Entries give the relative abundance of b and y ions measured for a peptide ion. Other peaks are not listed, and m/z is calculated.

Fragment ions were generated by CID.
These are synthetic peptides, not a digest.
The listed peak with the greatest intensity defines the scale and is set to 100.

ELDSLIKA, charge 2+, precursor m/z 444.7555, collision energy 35
```
  218.15,85 "y2"
  243.13,10 "b2"
  323.69,5 "y6²⁺"
  331.23,46 "y3"
  358.16,3 "b3"
  380.23,6 "y7²⁺"
  400.23,100 "b7²⁺"
  444.32,1 "y4"
  531.35,10 "y5"
  558.28,2 "b5"
  646.38,16 "y6"
  671.36,9 "b6"
  799.46,5 "b7"
```

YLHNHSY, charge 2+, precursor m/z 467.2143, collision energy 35
```
  182.08,16 "y1"
  269.11,27 "y2"
  277.15,20 "b2"
  329.14,100 "y5²⁺"
  333.16,5 "b5²⁺"
  376.68,58 "b6²⁺"
  385.68,34 "y6²⁺"
  406.17,5 "y3"
  414.21,33 "b3"
  520.22,19 "y4"
  528.26,2 "b4"
  657.27,66 "y5"
  665.32,23 "b5"
  752.35,8 "b6"
  770.36,7 "y6"
```

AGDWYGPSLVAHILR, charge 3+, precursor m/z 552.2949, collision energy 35
```
  244.09,6 "b3"
  354.73,1 "y6²⁺"
  401.29,1 "y3"
  430.17,16 "b4"
  503.31,23 "y9²⁺"
  531.82,100 "y10²⁺"
  538.35,2 "y4"
  593.24,28 "b5"
  609.38,2 "y5"
  613.36,88 "y11²⁺"
  650.26,4 "b6"
  706.40,48 "y12²⁺"
  708.45,2 "y6"
  763.91,21 "y13²⁺"
  792.42,10 "y14²⁺"
```